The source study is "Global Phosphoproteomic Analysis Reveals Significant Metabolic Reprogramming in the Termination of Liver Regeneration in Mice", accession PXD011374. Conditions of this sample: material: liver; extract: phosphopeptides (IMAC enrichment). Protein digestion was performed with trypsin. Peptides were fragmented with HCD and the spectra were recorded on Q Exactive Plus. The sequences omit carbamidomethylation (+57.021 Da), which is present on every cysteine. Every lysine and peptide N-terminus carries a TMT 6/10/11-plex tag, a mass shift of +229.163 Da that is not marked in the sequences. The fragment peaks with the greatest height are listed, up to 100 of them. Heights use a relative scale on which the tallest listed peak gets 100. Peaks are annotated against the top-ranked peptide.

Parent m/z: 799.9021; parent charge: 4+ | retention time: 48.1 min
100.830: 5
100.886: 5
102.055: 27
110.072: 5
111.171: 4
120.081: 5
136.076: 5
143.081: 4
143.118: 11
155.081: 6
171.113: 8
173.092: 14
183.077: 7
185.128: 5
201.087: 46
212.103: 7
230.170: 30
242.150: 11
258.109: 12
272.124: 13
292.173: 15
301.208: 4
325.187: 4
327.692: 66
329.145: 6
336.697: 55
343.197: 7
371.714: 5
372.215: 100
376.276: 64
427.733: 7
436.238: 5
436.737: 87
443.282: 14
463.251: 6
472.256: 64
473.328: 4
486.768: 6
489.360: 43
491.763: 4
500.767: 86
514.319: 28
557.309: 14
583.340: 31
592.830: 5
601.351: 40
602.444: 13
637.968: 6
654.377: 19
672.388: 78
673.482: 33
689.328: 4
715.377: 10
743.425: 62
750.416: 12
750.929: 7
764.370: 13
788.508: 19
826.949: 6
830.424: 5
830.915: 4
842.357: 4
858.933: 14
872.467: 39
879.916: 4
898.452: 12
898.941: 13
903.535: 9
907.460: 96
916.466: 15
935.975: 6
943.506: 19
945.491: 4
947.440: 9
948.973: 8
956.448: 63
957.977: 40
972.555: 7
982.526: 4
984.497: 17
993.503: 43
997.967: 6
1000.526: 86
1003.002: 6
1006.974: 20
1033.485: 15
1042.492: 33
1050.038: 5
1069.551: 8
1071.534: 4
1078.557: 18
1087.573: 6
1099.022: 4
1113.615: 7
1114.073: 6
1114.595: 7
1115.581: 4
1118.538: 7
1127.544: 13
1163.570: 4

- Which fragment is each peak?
  102.055 (Imm-E), 143.081 (int(AA)), 143.118 (int(GI-CO)), 155.081 (int(PG)), 171.113 (int(GI)), 173.092 (int(AT)), 183.077 (int(AE-H2O)), 185.128 (int(IA)), 201.087 (int(AE)), 230.170 (intact tag), 242.150 (int(AGI)), 258.109 (int(EAG)), 272.124 (int(AAE)), 301.208 (b1), 329.145 (int(AEAG)), 343.197 (int(GIAT)), 376.276 (y1), 443.282 (b3), 489.360 (y2), 514.319 (b4), 583.340 (b5-H2O), 601.351 (b5), 602.444 (y3), 637.968 (y15+++), 654.377 (b6-H2O), 672.388 (b6), 673.482 (y4), 689.328 (y25++++), 715.377 (y11-H3PO4++), 743.425 (b7), 764.370 (y11++), 788.508 (y5), 830.424 (y13-H3PO4++), 858.933 (y14-H3PO4++), 872.467 (b8), 903.535 (y6), 907.460 (y15-H3PO4++), 943.506 (b9), 947.440 (y15-H2O++), 956.448 (y15++), 957.977 (y16-H3PO4++), 972.555 (y7-H3PO4), 993.503 (y17-H3PO4++), 997.967 (y16-H2O++), 1000.526 (b10), 1006.974 (y16++), 1033.485 (y17-H2O++), 1042.492 (y17++), 1050.038 (y18-H3PO4++), 1078.557 (y19-H3PO4++), 1087.573 (y8-H3PO4), 1113.615 (b11), 1114.073 (y20-H3PO4++), 1118.538 (y19-H2O++), 1127.544 (y19++)

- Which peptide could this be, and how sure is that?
    AAAASAAEAGIATPGTEGERDS[Phospho]DDALLK (confident)